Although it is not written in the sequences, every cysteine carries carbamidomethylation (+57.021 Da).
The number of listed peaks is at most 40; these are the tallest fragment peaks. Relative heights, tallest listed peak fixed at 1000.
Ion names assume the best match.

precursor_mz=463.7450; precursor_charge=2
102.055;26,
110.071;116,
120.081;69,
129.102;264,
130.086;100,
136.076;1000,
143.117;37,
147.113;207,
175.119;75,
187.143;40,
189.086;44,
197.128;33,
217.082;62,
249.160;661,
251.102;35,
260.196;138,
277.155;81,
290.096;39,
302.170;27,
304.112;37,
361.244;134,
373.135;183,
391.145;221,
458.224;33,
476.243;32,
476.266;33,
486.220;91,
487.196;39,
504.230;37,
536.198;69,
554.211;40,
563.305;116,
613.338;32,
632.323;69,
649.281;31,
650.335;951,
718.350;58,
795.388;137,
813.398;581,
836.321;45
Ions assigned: 147.11 [y1] | 260.20 [y2] | 361.24 [y3] | 476.27 [y4] | 563.31 [y5] | 650.34 [y6] | 813.40 [y7] | 277.16 [b2] | 129.10 [y1-H2O] | 130.09 [y1-NH3] | 632.32 [y6-H2O] | 795.39 [y7-H2O] | 649.28 [b6-H2O] | 249.16 [a2] | 189.09 [int(DT-CO)] | 217.08 [int(DT)] | 251.10 [int(YS)] | 290.10 [int(SSD)] | 304.11 [int(SDT)] | 391.15 [int(SSDT)] | 136.08 [imm(Y)]
What it could be:
1. IYSSDTIK	99%
Mods: none | Monoisotopic mass: 925.4757 Da | Mass error: -0.2 ppm | Cleavages seen: 7 of 7 | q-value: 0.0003 | From protein: Unconventional myosin-VI (Myo6, Q64331) | Location: 106-113 | Observed mass: 925.475 Da

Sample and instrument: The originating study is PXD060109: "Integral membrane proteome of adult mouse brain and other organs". Sample: Mus musculus. The sample: genotype: wild type; material: kidney; extract: integral membrane fraction (carbonate-extracted); time: adult. The digestion used trypsin.